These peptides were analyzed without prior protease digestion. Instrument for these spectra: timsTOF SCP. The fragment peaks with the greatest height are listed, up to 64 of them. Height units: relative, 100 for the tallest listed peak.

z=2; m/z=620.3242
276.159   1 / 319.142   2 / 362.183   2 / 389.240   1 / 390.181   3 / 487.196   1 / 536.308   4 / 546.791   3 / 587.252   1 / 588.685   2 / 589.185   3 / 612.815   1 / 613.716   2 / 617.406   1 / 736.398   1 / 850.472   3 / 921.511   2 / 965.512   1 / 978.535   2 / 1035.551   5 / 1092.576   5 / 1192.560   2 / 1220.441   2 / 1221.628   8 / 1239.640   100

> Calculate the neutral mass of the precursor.
1238.634 Da, calculated as (m/z − 1.00728) × 2.

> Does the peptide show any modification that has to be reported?
Negative.

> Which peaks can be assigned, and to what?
[(276.159, "y2 +EK"), (389.240, "y3 +L"), (536.308, "y4 +F"), (850.472, "y7 +NSL"), (921.511, "y8 +A"), (978.535, "y9 +G"), (1035.551, "y10 +G"), (1092.576, "y11 +G"), (546.791, "y11²⁺"), (319.142, "b4"), (390.181, "b5 +A"), (487.196, "b6-NH3"), (362.183, "a5"), (1239.640, "prec")]

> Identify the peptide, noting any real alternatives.
FGGGANSLFLEK (confident, 99%)